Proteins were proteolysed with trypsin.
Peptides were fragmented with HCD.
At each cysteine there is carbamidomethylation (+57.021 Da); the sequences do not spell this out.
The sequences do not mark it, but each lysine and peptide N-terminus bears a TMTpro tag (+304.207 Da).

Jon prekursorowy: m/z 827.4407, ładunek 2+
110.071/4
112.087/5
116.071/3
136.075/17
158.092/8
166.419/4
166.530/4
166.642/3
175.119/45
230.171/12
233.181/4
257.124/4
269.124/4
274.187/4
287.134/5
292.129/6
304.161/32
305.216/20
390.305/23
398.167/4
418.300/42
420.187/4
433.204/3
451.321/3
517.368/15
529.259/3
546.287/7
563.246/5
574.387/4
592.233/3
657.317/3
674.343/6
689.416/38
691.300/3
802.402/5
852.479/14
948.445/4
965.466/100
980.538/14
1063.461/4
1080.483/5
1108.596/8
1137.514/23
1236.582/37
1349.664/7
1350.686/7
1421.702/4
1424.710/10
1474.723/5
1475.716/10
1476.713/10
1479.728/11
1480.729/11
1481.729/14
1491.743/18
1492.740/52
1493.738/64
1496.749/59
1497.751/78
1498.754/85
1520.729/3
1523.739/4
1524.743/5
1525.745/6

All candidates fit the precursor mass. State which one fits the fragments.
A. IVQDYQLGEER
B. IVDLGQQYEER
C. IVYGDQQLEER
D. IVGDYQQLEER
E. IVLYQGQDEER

The peptide is IVGDYQQLEER (D). For the b and y ions, the match counts are 7 for A, 7 for B, 13 for C, 17 for D and 7 for E.

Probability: 99%
Peak identities: y1 = 175.12, y2 = 304.16, y3 = 433.20, y4 = 546.29, y5 = 674.34, y6 = 802.40, y7 = 965.47, y8 = 1080.48, y9 = 1137.51, y10 = 1236.58, b1 = 418.30, b2 = 517.37, b3 = 574.39, b4 = 689.42, b5 = 852.48, b6 = 980.54, b7 = 1108.60, y1-NH3 = 158.09, y2-NH3 = 287.13, y4-NH3 = 529.26, y5-NH3 = 657.32, y7-NH3 = 948.45, y8-NH3 = 1063.46, a1 = 390.31, internal QQ = 257.12, internal YQ = 292.13, internal YQQ = 420.19, immonium R-NH3 = 112.09, immonium Y = 136.08, whole tag = 305.22